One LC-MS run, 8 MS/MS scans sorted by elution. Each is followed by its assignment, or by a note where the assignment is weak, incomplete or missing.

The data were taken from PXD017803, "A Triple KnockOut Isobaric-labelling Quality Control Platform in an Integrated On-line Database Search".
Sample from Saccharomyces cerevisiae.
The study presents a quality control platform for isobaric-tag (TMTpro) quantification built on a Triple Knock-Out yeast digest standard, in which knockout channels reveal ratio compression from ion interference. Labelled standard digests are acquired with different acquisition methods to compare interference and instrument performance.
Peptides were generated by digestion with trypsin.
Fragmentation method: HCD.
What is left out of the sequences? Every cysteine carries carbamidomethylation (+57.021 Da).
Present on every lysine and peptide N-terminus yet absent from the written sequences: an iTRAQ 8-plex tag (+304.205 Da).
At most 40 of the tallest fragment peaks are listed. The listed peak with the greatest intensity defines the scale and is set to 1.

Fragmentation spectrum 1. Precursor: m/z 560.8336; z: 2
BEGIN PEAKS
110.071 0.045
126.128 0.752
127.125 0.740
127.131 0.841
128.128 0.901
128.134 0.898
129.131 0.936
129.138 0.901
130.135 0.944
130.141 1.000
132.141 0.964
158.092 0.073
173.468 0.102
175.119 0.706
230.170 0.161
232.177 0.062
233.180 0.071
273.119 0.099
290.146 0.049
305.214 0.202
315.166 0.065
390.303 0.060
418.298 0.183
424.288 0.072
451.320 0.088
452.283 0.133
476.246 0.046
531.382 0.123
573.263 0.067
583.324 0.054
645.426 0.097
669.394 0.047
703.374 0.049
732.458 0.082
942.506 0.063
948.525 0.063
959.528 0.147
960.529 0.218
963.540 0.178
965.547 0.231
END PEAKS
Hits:
#1 LLNSVDR (prob. 90%)
Molecular formula: C41[13C]7H85N14[15N]O15
Theoretical neutral mass: 1119.6555 Da
Matched intensity: 15%
Protein match: Leucine aminopeptidase 2 (LAP2, Q10740)
Protein positions: 637-643
Fragment ions:
- y1-17, 158.092
- y1, 175.119
- y2-17, 273.119
- y2, 290.146
- cleaved tag, 305.214
- a1, 390.303
- b1, 418.298
- y4, 476.246
- b2, 531.382
- y5-17, 573.263
- b3, 645.426
- y6, 703.374
- b4, 732.458

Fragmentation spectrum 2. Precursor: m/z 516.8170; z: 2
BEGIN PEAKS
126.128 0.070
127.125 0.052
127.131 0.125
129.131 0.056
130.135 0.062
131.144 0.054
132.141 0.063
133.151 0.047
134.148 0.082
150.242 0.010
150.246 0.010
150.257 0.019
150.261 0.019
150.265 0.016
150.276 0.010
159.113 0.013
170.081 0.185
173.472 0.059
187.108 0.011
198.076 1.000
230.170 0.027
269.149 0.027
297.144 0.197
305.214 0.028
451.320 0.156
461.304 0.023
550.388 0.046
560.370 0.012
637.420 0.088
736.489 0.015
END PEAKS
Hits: no peptide assigned

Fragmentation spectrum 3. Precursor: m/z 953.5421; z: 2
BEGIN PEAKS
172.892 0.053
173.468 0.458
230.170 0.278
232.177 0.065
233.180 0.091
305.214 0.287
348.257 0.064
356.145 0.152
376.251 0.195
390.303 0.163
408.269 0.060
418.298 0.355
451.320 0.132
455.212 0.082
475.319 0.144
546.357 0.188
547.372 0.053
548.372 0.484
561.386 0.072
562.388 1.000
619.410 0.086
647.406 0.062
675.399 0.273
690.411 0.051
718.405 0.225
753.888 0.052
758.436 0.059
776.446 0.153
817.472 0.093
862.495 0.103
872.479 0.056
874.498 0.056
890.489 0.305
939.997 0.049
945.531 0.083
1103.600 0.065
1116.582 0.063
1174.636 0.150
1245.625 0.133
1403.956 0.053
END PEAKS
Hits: not identified

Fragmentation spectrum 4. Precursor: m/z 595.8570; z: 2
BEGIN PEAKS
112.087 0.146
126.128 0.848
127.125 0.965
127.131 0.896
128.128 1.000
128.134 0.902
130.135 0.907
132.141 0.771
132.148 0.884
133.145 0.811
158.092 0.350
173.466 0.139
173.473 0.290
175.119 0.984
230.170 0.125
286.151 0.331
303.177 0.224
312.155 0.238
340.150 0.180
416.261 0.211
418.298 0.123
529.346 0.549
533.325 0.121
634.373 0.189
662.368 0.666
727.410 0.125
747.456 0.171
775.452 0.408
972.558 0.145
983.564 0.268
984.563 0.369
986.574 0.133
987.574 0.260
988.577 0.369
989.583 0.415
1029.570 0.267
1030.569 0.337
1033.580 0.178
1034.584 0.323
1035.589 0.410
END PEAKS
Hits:
#1 LEDLLQR (prob. 90%)
Molecular formula: C45[13C]7H91N14[15N]O16
Theoretical neutral mass: 1189.6973 Da
Matched intensity: 26%
Protein match: Inner kinetochore subunit WIP1 (WIP1, Q2V2P8)
Protein positions: 23-29
Fragment ions:
- imm. R-17, 112.087
- y1-17, 158.092
- y1, 175.119
- y2-17, 286.151
- y2, 303.177
- y3, 416.261
- b1, 418.298
- y4, 529.346
- a3, 634.373
- b3, 662.368
- a4, 747.456
- b4, 775.452

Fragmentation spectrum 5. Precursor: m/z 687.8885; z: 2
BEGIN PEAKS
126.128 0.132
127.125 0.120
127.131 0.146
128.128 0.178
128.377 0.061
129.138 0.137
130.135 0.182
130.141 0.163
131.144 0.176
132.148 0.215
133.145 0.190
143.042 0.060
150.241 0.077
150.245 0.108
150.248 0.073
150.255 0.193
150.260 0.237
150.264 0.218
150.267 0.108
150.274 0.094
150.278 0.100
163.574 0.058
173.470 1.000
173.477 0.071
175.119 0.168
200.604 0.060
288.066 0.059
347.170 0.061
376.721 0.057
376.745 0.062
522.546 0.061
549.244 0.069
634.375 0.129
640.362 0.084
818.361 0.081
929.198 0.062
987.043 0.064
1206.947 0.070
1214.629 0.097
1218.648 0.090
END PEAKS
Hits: unidentified

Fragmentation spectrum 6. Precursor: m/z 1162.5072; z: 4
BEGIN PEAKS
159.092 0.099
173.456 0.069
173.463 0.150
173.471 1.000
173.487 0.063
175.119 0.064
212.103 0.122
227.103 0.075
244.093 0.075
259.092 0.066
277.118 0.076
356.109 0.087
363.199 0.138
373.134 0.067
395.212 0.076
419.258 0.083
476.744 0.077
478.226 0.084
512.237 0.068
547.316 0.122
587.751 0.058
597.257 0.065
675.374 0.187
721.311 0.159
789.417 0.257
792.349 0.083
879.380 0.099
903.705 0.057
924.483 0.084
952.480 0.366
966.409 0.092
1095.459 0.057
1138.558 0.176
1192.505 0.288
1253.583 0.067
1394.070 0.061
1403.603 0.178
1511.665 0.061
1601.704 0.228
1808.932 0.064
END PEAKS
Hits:
#1 NQQNYWDEEFEEDAAQNEEISATPTPNPESSAGADDTSR (prob. 99%)
Molecular formula: C186[13C]7H284N53[15N]O80
Theoretical neutral mass: 4646.0020 Da
Matched intensity: 66%
Protein match: Eukaryotic translation initiation factor 5B (FUN12, P39730)
Protein positions: 8-46
Fragment ions:
- imm. W, 159.092
- y1, 175.119
- int(PN), 212.103
- int(PE), 227.103
- int(NE), 244.093
- int(EE), 259.092
- int(EF), 277.118
- y3, 363.199
- int(NEE), 373.134
- b1, 419.258
- y4, 478.226
- b2, 547.316
- y12-18^2+, 587.751
- b3, 675.374
- y7, 721.311
- b4, 789.417
- y8, 792.349
- y9, 879.380
- a5, 924.483
- b5, 952.480
- y10, 966.409
- y11, 1095.459
- b6, 1138.558
- y12, 1192.505
- b7, 1253.583
- y14, 1403.603
- b9, 1511.665
- y16, 1601.704

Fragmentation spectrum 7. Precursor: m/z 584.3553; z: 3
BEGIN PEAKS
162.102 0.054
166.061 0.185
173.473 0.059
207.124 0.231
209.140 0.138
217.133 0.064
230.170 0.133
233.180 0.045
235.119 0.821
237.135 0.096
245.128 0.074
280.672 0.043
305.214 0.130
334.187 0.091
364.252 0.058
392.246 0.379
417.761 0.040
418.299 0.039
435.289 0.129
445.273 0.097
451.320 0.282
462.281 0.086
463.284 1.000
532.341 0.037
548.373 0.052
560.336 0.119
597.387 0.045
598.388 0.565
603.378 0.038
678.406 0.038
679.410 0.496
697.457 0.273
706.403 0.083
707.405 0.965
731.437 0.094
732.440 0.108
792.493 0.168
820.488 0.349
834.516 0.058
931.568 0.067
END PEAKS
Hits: none found

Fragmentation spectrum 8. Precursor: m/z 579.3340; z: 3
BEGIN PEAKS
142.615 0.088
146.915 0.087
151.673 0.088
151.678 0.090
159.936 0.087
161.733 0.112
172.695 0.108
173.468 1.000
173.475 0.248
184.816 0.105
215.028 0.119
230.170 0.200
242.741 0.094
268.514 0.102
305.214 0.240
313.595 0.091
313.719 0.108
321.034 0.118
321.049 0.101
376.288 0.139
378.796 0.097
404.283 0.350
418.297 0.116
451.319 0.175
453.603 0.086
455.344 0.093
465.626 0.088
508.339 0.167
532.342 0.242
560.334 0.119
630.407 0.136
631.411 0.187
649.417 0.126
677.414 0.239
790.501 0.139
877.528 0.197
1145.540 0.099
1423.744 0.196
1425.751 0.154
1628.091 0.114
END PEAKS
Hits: no peptide assigned